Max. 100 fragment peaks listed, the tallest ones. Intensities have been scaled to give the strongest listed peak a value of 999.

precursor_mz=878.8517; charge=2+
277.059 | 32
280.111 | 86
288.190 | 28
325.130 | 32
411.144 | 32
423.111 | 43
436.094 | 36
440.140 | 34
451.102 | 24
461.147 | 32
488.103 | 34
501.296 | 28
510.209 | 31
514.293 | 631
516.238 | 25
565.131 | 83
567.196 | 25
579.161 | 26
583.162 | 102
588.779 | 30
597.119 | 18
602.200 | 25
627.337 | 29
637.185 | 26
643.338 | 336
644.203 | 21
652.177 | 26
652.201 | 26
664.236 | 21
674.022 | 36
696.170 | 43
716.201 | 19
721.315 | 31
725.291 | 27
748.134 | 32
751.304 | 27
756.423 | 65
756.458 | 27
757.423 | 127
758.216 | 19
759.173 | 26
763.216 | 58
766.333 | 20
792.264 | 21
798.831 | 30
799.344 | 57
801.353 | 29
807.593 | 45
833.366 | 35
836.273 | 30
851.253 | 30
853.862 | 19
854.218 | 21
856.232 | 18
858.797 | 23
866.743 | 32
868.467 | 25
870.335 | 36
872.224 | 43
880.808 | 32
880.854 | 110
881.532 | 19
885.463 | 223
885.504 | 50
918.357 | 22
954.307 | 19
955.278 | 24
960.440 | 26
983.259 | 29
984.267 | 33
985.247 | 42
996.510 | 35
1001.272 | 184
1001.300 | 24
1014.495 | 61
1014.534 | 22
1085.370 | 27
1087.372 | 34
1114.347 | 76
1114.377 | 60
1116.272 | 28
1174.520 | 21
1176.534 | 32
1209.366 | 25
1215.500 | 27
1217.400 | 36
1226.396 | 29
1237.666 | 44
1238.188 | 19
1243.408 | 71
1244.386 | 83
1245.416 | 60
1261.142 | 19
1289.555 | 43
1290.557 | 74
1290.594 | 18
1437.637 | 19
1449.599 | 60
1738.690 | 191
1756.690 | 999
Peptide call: C[+57.0215]FC[+57.0215]DC[+57.0215]EELEPEIR (confidence 99%)
PTMs: carbamidomethylation on C1, carbamidomethylation on C3 and carbamidomethylation on C5 | Chemical formula: C71H109N19O27S3 | Calculated mass: 1755.6902 Da | Precursor error: -0.8 ppm | Explained intensity: 56% | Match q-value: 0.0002 | Protein match: Testis anion transporter 1 (Slc26a8, Q8R0C3)
Peak labels: a2 = 280.111, C[+57.0215]DC[+57.0215] internal = 436.094, a3 = 440.140, y4 = 514.293, C[+57.0215]DC[+57.0215]E internal = 565.131, b4 = 583.162, y5 = 643.338, y11^2+ = 725.291, y6 = 756.423, y12^2+ = 798.831, b6-H2O = 854.218, prec-NH3^2+ = 870.335, b6 = 872.224, y7 = 885.463, b7-H2O = 983.259, b7-H2O isotope = 984.267, y8-H2O = 996.510, b7 = 1001.272, y8 = 1014.495, b8 = 1114.377, y9 = 1174.520, b9 = 1243.408, y10 = 1289.555, y11 = 1449.599, prec = 1756.690

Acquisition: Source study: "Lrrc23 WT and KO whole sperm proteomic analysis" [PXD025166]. organism=Mus musculus. The protein sample was treated with trypsin for digestion. The data come from timsTOF Pro.